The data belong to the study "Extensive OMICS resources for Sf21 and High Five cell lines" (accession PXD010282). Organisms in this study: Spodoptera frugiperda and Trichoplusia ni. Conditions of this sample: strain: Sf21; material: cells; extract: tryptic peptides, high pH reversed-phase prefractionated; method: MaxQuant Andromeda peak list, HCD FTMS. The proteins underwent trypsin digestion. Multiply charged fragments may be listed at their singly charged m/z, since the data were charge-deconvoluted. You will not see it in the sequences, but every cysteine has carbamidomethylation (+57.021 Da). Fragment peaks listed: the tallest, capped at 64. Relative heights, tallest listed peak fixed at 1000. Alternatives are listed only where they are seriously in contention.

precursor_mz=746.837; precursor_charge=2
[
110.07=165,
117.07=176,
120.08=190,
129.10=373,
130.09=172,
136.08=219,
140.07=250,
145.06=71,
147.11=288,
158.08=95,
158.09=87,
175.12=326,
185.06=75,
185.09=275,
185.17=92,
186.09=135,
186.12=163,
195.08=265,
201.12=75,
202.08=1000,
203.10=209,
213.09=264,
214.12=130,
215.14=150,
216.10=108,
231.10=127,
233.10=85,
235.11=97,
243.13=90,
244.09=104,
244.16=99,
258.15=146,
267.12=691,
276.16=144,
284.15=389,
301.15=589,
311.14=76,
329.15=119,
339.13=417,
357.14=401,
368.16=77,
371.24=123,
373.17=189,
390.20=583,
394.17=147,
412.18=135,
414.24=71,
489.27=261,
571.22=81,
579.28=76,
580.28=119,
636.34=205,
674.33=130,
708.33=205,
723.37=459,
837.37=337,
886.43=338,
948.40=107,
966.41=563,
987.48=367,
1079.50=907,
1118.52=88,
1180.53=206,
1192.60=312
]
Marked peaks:
120.08 → imm F
129.10 → y1-H2O
130.09 → y1-NH3
136.08 → imm Y
147.11 → y1
203.10 → a2
213.09 → b2-H2O
231.10 → b2
258.15 → y2-H2O
276.16 → y2
357.14 → b4-H2O
373.17 → y3-NH3
390.20 → y3
489.27 → y4
636.34 → y5
723.37 → y6
886.43 → y7
987.48 → y8
1118.52 → y9
What it could be: {"ETGSMTYSFVNEK": "very high"}
Calculated mass: 1491.6552 Da
Backbone bonds with an ion: 10 of 12
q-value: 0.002
Observed mass: 1491.659 Da
Order not shown by the fragments: E1-T2, G3-S4